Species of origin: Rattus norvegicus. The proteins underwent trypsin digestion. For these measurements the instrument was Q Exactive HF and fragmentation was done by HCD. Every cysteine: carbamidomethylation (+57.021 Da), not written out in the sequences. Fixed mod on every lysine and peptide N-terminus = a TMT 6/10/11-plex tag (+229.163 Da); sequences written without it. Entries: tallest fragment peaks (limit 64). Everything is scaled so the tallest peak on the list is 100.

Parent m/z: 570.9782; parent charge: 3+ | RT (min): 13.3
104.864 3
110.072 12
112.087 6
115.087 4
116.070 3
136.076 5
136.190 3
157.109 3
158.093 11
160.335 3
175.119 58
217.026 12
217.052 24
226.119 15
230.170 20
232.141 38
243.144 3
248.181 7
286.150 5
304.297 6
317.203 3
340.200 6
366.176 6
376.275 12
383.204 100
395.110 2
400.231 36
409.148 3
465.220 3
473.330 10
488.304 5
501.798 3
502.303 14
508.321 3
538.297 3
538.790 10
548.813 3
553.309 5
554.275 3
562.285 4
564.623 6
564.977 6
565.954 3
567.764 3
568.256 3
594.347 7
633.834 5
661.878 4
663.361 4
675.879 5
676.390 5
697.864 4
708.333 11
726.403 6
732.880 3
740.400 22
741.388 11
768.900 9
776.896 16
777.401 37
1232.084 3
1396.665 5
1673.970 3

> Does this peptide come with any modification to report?
Modifications to report: none.

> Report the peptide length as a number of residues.
Residue count: 11.

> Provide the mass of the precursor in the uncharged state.
The m/z less the proton mass (1.00728), all multiplied by 3, is 1709.913 Da.

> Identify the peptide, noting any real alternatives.
#1 SQSNKPSYEGR | confident

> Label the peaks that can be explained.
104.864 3 ?
110.072 12 ?
112.087 6 Imm-R-NH3
115.087 4 ?
116.070 3 ?
136.076 5 Imm-Y
136.190 3 ?
157.109 3 y1-H2O
158.093 11 y1-NH3
160.335 3 ?
175.119 58 y1
217.026 12 ?
217.052 24 ?
226.119 15 ?
230.170 20 intact tag
232.141 38 y2
243.144 3 ?
248.181 7 ?
286.150 5 ?
304.297 6 ?
317.203 3 b1
340.200 6 ?
366.176 6 ?
376.275 12 ?
383.204 100 ?
395.110 2 ?
400.231 36 ?
409.148 3 ?
465.220 3 ?
473.330 10 ?
488.304 5 ?
501.798 3 ?
502.303 14 b5 2+
508.321 3 ?
538.297 3 ?
538.790 10 ?
548.813 3 ?
553.309 5 ?
554.275 3 ?
562.285 4 ?
564.623 6 ?
564.977 6 precursor-H2O 3+
565.954 3 ?
567.764 3 ?
568.256 3 ?
594.347 7 b7 2+
633.834 5 y9 2+
661.878 4 ?
663.361 4 ?
675.879 5 b8 2+
676.390 5 ?
697.864 4 y10 2+
708.333 11 y6
726.403 6 ?
732.880 3 ?
740.400 22 b9 2+
741.388 11 ?
768.900 9 b10 2+
776.896 16 ?
777.401 37 ?
1232.084 3 ?
1396.665 5 ?
1673.970 3 ?